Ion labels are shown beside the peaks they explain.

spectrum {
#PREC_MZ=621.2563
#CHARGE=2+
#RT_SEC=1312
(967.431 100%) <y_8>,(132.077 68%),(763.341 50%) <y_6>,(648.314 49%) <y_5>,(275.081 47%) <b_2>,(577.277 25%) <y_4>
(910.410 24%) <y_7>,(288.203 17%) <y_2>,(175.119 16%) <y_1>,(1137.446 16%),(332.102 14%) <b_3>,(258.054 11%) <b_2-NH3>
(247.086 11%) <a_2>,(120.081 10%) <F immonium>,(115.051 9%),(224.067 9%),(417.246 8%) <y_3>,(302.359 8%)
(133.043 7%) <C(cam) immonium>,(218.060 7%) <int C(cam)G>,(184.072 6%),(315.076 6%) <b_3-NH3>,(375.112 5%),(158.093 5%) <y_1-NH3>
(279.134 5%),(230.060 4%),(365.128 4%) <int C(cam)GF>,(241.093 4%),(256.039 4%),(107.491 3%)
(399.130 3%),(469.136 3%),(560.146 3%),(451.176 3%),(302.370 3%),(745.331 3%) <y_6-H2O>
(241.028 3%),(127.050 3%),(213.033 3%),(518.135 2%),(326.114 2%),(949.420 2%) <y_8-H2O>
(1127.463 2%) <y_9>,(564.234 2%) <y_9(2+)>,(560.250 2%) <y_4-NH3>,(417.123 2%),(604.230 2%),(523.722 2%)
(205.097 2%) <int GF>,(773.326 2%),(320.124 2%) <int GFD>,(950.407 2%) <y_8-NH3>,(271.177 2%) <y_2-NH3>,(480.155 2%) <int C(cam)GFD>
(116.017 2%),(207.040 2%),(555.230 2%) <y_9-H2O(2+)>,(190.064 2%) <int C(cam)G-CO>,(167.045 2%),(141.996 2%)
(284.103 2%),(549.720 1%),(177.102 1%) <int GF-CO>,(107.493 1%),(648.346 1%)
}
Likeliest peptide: NC(cam)GFDAC(cam)ELR (confidence 99%)
Modifications: carbamidomethylation on C2 and carbamidomethylation on C7; Chemical formula: C49H76N16O18S2; Error: +1.3 ppm; Intensity explained: 70%; Precursor neutral mass: 1240.498 Da; Residues whose order the peaks leave open: none

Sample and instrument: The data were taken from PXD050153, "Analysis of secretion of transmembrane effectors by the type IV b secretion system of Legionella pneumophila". Organism(s): Legionella pneumophila. The proteins underwent trypsin digestion. Precursors were fragmented using HCD; instrument: Q Exactive.